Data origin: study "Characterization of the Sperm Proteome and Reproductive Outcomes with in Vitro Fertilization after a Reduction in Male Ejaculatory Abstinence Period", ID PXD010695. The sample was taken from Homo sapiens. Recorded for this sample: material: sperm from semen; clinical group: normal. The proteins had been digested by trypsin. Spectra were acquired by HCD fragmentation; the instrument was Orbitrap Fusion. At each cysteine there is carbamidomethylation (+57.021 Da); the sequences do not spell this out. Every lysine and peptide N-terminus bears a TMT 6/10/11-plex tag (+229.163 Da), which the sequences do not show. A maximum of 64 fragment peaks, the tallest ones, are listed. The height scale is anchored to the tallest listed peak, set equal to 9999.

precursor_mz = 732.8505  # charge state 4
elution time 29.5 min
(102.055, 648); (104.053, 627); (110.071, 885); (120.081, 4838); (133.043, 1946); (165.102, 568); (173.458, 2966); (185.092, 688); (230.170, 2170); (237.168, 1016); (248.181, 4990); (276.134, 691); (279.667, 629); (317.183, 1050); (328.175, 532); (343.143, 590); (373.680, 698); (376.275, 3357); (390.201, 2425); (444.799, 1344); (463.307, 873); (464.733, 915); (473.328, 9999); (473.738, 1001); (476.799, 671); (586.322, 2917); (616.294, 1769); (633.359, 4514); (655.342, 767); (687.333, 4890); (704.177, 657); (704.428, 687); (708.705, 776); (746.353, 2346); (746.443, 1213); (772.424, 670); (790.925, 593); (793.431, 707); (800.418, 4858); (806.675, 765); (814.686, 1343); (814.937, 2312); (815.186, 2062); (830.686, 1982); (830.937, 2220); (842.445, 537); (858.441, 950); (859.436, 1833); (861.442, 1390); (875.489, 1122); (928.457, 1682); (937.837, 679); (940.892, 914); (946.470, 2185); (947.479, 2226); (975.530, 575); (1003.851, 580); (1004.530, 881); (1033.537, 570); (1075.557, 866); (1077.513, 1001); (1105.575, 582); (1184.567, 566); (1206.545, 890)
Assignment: CPVCLSMEGCLEGTTEEICPK, 0.99
Modified residues: only the fixed ones | Chemical formula: C115[13C]8H204N28[15N]2O41S5 | Theoretical neutral mass: 2927.3613 Da | Precursor error: +4.0 ppm | Share of listed intensity explained: 45% | Bond coverage: 14 of 20 | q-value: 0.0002 | Taxon: Homo sapiens | Measured neutral mass: 2927.373 Da
Fragment annotation: 102.055 is E immonium, 104.053 is M immonium, 133.043 is C(cam) immonium, 230.170 is intact tag, 237.168 is y2^2+, 317.183 is y3^2+, 376.275 is y1, 390.201 is b1, 473.328 is y2, 586.322 is b3, 633.359 is y3, 746.353 is b4, 746.443 is y4, 859.436 is b5, 875.489 is y5, 928.457 is b6-H2O, 946.470 is b6, 947.479 is b6 isotope, 1004.530 is y6, 1077.513 is b7, 1105.575 is y7, 1206.545 is b8